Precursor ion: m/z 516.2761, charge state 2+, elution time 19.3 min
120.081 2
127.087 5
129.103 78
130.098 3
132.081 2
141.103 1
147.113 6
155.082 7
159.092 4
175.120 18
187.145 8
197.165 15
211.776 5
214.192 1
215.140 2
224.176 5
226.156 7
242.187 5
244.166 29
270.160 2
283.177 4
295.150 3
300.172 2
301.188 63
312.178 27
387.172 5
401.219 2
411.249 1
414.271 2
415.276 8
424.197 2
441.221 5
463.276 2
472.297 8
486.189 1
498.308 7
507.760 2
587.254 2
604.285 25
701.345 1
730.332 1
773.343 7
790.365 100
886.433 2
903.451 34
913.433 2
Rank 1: KIWYEHR - firm
Precursor mass error: +2.7 ppm | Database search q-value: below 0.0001 | Precursor neutral mass: 1030.538 Da
Identified fragments: 175.120 (y1), 312.178 (y2), 441.221 (y3), 604.285 (y4), 790.365 (y5), 903.451 (y6), 242.187 (b2), 295.150 (y2-NH3), 424.197 (y3-NH3), 587.254 (y4-NH3), 773.343 (y5-NH3), 387.172 (y5-NH3++), 224.176 (b2-H2O), 214.192 (a2), 507.760 (p-NH3++), 300.172 (internal IW), 159.092 (W immonium)

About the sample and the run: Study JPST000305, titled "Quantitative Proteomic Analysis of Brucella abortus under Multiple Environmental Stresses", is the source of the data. Sample from Brucella abortus. Conditions of this sample: strain: 104-M; material: cells. Cleaved with trypsin. Instrument of acquisition: Q Exactive.